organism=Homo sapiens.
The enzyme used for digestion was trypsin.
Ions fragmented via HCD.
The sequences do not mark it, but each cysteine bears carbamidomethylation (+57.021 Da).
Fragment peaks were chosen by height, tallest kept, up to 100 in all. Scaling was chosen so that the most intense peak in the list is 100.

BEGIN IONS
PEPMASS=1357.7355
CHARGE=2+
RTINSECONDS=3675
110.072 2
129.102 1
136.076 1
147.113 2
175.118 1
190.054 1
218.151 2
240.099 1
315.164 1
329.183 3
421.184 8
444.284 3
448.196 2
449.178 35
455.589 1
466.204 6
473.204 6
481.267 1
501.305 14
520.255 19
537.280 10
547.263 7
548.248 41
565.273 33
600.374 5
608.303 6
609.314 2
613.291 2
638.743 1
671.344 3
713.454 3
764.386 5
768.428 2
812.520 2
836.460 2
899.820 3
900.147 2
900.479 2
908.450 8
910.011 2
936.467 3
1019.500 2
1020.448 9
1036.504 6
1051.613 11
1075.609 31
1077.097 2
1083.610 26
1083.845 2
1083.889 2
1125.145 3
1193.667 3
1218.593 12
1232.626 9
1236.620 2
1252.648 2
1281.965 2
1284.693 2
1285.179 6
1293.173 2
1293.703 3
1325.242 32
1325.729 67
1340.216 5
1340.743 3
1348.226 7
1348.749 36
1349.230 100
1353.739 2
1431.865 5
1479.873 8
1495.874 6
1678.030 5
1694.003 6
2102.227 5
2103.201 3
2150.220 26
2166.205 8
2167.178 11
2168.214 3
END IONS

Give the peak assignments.
110.072 is imm H; 129.102 is y1-H2O; 136.076 is imm Y; 147.113 is y1; 444.284 is y4; 448.196 is b4-H2O; 449.178 is b4-NH3; 466.204 is b4; 473.204 is int PPYD; 501.305 is y5; 537.280 is a5; 547.263 is b5-H2O; 548.248 is b5-NH3; 565.273 is b5; 600.374 is y6; 671.344 is int PPYDVV; 713.454 is y7; 812.520 is y8; 1020.448 is b9-NH3; 1075.609 is y20++; 1125.145 is y21++; 1193.667 is y22++; 1218.593 is b11-NH3; 1284.693 is b24++; 1285.179 is y24-NH3++; 1293.703 is y24++; 1348.749 is precursor-H2O++; 1349.230 is precursor-NH3++; 1479.873 is y14; 1678.030 is y16; 2150.220 is y20

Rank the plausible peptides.
QAEHVPPYDVVPSMRPVVLVGPSLK 0.99

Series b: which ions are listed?
b4, b5 and b24.

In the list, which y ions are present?
y1, y4, y5, y6, y7, y8, y14, y16, y20, y21, y22 and y24.